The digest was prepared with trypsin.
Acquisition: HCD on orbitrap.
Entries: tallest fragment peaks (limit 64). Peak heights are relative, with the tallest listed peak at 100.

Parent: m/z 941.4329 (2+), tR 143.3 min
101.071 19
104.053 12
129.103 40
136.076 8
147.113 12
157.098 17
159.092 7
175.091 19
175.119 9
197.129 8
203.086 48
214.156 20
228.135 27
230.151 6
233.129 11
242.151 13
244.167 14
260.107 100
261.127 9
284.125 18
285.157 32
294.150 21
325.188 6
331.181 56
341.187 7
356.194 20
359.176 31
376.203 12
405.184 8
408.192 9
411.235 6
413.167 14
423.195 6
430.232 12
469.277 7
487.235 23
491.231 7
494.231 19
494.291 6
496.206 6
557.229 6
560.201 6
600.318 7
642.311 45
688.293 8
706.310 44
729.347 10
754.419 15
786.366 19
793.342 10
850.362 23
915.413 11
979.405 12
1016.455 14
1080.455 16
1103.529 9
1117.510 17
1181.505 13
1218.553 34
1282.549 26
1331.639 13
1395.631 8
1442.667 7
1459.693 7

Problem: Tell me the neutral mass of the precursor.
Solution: Taking the proton mass 1.00728 off the m/z and then multiplying by 2 gives 1880.851 Da.

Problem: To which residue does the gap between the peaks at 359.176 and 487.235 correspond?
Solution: With a residue mass of 128.059, glutamine (Q) matches the gap of 128.059.

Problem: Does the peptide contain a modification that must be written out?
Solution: Yes. Present: oxidation on M17.

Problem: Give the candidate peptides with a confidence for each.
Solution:
1. MAGVQITTTEGSPDAEM[+15.9949]K (near certain, 99%)

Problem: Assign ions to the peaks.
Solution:
b3+: 260.107
a4+: 331.181
b2+: 203.086
y6-CH4SO+: 642.311
y6+: 706.310
y1-H2O+: 129.103
y12-CH4SO+: 1218.553
internal-GVQ: 285.157
b4+: 359.176
internal-VQ: 228.135
y12+: 1282.549
y8+: 850.362
b5+: 487.235
y2+: 294.150
internal-QI-CO: 214.156
internal-AGVQ: 356.194
y8-CH4SO+: 786.366
imm. Q: 101.071
y4+: 494.231
a2+: 175.091
internal-PDA: 284.125
internal-GV: 157.098
y11-CH4SO+: 1117.510
y10+: 1080.455
y10-CH4SO+: 1016.455
internal-PDAE: 413.167
internal-QI: 242.151
y11+: 1181.505
y13-CH4SO+: 1331.639
y1+: 147.113
y9+: 979.405
y4-CH4SO+: 430.232
imm. M: 104.053
y9-CH4SO+: 915.413
y7+: 793.342
y7-CH4SO+: 729.347
y13+: 1395.631
y3-H2O+: 405.184
y6-H2O+: 688.293
b6+: 600.318
y14-CH4SO+: 1459.693
y3+: 423.195
internal-PDAEM[+15.9949]: 560.201
y2-CH4SO+: 230.151

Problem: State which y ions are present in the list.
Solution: y1, y2, y3, y4, y6, y7, y8, y9, y10, y11, y12 and y13.

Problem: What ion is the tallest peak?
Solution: Ion: b3+. m/z: 260.107. Corresponds to the first 3 residues (MAG), charge 1+.